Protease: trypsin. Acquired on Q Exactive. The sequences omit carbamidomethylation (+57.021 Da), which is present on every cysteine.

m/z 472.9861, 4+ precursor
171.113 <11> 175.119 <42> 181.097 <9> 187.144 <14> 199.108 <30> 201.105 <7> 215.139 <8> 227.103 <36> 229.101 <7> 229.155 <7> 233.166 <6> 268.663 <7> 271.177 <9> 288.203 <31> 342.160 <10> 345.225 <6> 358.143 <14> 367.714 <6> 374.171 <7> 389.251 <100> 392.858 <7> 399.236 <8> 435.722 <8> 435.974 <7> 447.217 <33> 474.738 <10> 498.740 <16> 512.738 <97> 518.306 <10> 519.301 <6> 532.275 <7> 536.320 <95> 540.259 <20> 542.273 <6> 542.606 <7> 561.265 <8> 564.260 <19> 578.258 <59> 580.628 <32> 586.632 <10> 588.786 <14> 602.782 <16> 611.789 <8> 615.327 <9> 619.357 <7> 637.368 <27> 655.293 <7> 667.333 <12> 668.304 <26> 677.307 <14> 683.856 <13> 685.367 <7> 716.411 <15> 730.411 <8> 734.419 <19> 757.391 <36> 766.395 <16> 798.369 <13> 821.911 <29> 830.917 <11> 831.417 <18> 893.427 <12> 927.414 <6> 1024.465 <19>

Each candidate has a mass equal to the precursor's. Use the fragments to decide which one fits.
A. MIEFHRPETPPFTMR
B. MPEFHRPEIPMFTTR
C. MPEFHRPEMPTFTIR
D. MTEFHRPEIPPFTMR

MPEFHRPEMPTFTIR, option C. Counting the matched b and y ions gives 4 for A, 10 for B, 19 for C and 3 for D.

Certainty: confident
Identified fragments:
389.251 → y3
512.738 → b8^2
536.320 → y4
578.258 → b9^2
175.119 → y1
227.103 → internal PE
757.391 → y12-18^2
447.217 → internal PTFT
288.203 → y2
199.108 → internal PT
821.911 → y13-18^2
637.368 → y5
668.304 → b11-18^2
734.419 → y6
1024.465 → b8
831.417 → y13^2 M+1
766.395 → y12^2
716.411 → y6-18
187.144 → internal TI-28
677.307 → b11^2
358.143 → b3
683.856 → y11-18^2
798.369 → b6
667.333 → internal PEFHR
171.113 → internal PT-28
830.917 → y13^2
518.306 → y4-18
586.632 → y14^3
342.160 → b8^3
271.177 → y2-17
181.097 → internal PT-18
615.327 → y10-18^2
215.139 → internal TI
374.171 → internal PEF
619.357 → y5-18
268.663 → y4^2
229.101 → b2
201.105 → a2
519.301 → y4-18 M+1
367.714 → y6^2